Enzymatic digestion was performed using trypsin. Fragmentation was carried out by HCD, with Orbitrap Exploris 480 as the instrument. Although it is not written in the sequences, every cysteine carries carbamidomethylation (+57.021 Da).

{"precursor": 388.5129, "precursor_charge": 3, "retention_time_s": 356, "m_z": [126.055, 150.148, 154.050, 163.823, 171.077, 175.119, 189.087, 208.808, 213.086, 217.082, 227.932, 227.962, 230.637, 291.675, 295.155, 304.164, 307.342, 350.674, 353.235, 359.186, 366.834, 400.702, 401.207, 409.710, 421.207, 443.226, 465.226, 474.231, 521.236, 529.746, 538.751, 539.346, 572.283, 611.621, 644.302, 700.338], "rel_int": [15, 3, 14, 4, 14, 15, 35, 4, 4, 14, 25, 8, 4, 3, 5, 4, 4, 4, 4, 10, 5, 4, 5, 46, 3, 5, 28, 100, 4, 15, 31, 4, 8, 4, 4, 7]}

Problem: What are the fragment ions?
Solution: 175.12 y1 | 304.16 y2 | 230.64 y3^2 | 295.16 y4^2 | 359.19 y5^2 | 409.71 y6^2 | 474.23 y7^2 | 538.75 y8^2 | 217.08 b2 | 572.28 y4-NH3 | 700.34 y5-NH3 | 350.67 y5-NH3^2 | 400.70 y6-H2O^2 | 465.23 y7-H2O^2 | 529.75 y8-H2O^2 | 189.09 a2

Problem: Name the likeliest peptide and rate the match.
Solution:
  SEETQERER | 0.90

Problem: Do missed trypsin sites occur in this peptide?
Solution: The chain stayed uncut after R7, which makes 1.

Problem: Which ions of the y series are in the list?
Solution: y1, y2, y3, y4, y5, y6, y7 and y8.

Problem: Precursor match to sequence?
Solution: Using the theoretical m/z of 388.5144, one obtains an error of -3.9 ppm.